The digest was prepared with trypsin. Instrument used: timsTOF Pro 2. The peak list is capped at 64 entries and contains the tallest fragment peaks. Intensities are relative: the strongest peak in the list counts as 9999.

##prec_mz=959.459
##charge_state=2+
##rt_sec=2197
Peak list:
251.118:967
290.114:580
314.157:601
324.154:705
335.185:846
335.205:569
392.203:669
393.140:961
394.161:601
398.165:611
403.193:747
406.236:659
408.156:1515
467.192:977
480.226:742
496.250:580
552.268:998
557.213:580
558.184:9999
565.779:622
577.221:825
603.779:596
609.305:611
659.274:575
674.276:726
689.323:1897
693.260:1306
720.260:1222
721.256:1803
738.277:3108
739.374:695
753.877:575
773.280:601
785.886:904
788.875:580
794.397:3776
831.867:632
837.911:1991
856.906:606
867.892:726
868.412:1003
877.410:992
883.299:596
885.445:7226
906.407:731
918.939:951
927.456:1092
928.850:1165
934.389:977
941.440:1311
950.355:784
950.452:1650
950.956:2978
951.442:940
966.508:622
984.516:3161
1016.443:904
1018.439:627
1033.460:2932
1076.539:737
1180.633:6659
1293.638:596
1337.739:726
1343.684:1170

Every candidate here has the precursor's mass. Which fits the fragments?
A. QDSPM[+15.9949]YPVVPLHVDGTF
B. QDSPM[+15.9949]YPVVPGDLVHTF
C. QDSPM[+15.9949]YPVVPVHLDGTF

(C)
Matched b and y ion counts: 10 for A, 9 for B and 12 for C.

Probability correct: 95%
Annotated peaks: 324.15 -> y3; 408.16 -> int PM[+15.9949]Y; 552.27 -> y5; 557.21 -> b5-H2O; 558.18 -> b5-NH3; 674.28 -> b6-CH4SO; 689.32 -> y6; 720.26 -> b6-H2O; 721.26 -> b6-NH3; 738.28 -> b6; 788.88 -> b14-H2O 2+; 794.40 -> y14 2+; 837.91 -> y15 2+; 868.41 -> b16-NH3 2+; 885.45 -> y8; 927.46 -> parent-CH4SO 2+; 934.39 -> b8; 950.45 -> parent-H2O 2+; 950.96 -> parent-NH3 2+; 966.51 -> y9-H2O; 984.52 -> y9; 1016.44 -> b9-NH3; 1033.46 -> b9; 1180.63 -> y11; 1343.68 -> y12